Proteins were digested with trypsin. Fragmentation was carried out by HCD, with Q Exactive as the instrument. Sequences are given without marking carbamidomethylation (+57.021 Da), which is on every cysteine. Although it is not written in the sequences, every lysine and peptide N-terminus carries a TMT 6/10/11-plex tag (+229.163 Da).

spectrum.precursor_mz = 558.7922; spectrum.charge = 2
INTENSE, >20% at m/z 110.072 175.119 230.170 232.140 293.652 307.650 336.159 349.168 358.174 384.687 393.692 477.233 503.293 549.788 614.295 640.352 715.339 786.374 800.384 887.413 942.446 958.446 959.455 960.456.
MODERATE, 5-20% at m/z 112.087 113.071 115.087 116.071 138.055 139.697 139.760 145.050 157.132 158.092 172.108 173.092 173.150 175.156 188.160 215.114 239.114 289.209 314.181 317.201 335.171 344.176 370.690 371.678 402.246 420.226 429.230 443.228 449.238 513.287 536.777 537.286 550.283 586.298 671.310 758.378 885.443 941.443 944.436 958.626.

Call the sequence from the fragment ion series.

The neutral mass calculated from the precursor m/z 558.7922 and charge 2+ is 1115.570 Da.

y ladder, starting at 19.018 for water plus a proton, read from the C-terminus:
y1 175.119: +156.101 = R
y2 232.140: +57.021 = G
y4 402.246: +170.106 = a gap (could be A + V, or G + L/I, in either order)
y5 503.293: +101.047 = T
y6 640.352: +137.059 = H
y7 800.384: +160.032 = C(+57.02)
Mass difference, last y ion to MH+: 316.19 = S with the terminal +229.16

b ladder, read from the N-terminal end, beginning with a proton (1.007):
b1 317.201: +316.194 = S with the terminal +229.16
b2 477.233: +160.032 = C(+57.02)
b3 614.295: +137.062 = H
b4 715.339: +101.044 = T
b5 786.374: +71.035 = A
b6 885.443: +99.069 = V
End of the b ladder to MH+ - H2O: 213.12 = a gap (could be G + R, or N + V, in either order)

The spectrum matches SCHTAVGR, whose calculated mass is 1115.571 Da.

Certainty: 0.98
What each peak is:
ion	m/z
immonium H	110.07
immonium R-NH3	112.09
y1-NH3	158.09
int(TA)	173.09
y1	175.12
y2-NH3	215.11
cleaved tag	230.17
y2	232.14
int(HT)	239.11
a1	289.21
y3-NH3	314.18
b1	317.20
b4-H2O(2+)	349.17
b4(2+)	358.17
b5-H2O(2+)	384.69
b5(2+)	393.69
y4	402.25
b6(2+)	443.23
a2	449.24
b2	477.23
y5	503.29
precursor-H2O(2+)	549.79
precursor-NH3(2+)	550.28
a3	586.30
b3	614.30
y6	640.35
b4	715.34
a5	758.38
b5	786.37
y7	800.38
b6	885.44